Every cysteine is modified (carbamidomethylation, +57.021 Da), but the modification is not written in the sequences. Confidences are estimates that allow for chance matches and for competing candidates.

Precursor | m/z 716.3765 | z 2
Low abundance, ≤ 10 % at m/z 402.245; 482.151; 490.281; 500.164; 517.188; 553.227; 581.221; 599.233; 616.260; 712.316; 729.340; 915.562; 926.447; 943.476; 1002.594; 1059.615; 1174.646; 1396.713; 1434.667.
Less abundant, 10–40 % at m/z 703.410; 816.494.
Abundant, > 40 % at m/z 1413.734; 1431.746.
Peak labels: y3 +INR = 402.245; y5 +K[hydroxyisobutyryl]S = 703.410; y6 +L = 816.494; y7 +V = 915.562; y8 +S = 1002.594; y9 +G = 1059.615; y10 +D = 1174.646; b5 = 517.188; b6 +V = 616.260; b7 +L = 729.340; b8 +K[hydroxyisobutyryl] = 943.476; b5-NH3 = 500.164; b6-NH3 = 599.233; b7-NH3 = 712.316; b8-NH3 = 926.447; p = 1431.746
Assignment: QEDGSVLK[hydroxyisobutyryl]SINR
Posterior probability: 90%
Calculated mass: 1430.7365 Da
Mass error: +1.3 ppm
Intensity explained: 74%
Bonds covered: 8 of 11
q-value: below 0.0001
Protein: Protein-glutamine gamma-glutamyltransferase 2 (Tgm2, P21981)

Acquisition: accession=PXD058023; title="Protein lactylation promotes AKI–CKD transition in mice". Taxonomy: Mus musculus. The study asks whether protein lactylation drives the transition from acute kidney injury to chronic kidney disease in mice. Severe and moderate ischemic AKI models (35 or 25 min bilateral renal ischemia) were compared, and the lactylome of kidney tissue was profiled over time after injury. Recorded for this sample: material: kidney. Enzyme used for proteolysis: trypsin. Measurements were performed with timsTOF Pro as the instrument. Fragment m/z values are singly charged equivalents where a charge could be assigned, and as recorded otherwise.